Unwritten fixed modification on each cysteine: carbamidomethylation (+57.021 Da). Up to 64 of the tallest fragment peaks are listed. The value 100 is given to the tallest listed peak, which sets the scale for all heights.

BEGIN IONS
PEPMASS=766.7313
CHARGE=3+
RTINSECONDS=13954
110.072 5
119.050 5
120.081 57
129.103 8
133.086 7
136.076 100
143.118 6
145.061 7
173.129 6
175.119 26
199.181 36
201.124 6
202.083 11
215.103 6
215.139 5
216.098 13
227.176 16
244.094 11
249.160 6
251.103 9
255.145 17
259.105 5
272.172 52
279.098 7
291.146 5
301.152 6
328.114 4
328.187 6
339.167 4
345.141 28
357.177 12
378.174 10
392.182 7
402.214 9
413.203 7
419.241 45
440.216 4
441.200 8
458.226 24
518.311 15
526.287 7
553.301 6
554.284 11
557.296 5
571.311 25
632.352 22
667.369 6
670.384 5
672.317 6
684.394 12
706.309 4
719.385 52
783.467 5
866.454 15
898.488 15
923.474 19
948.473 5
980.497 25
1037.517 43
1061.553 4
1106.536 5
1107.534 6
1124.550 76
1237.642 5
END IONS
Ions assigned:
ion	m/z
y1	175.119
y2	272.172
y3	419.241
y4	518.311
y5	632.352
y6	719.385
y7	866.454
y8	923.474
y9	980.497
y10	1037.517
y11	1124.550
y12	1237.642
b2	227.176
b5	571.311
b6	684.394
b7	783.467
b8	898.488
b9	1061.553
y2-NH3	255.145
y3-NH3	402.214
y11-H2O	1106.536
b5-H2O	553.301
b5-NH3	554.284
b6-NH3	667.369
a2	199.181
int. SG	145.061
int. IS-CO	173.129
int. IS	201.124
int. SN	202.083
int. VD	215.103
int. IT	215.139
int. TN	216.098
int. NE	244.094
int. DY-CO	251.103
int. SGGG	259.105
int. DY	279.098
int. SNV	301.152
int. IVD	328.187
int. NEI-H2O	339.167
int. TNE	345.141
int. NEI	357.177
int. DYI	392.182
int. ITNE	458.226
imm F	120.081
imm Y	136.076
y11-H2O isotope	1107.534
Peptide: LITNEIVDYISGGGFSNVFPR
Estimated confidence: 99%
Next best: none in contention
Formula: C105H160N26O32
Mass error: +1.2 ppm
Explained intensity: 89%
Bond coverage: 17 of 20
Observed mass: 2297.172 Da

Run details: Sampled organism(s): Homo sapiens. Experimental condition: material: peripheral blood mononuclear cells; treatment: inflammatory stimulation plus dexamethasone; extract: cytoplasmic proteins. Fragmentation technique: HCD.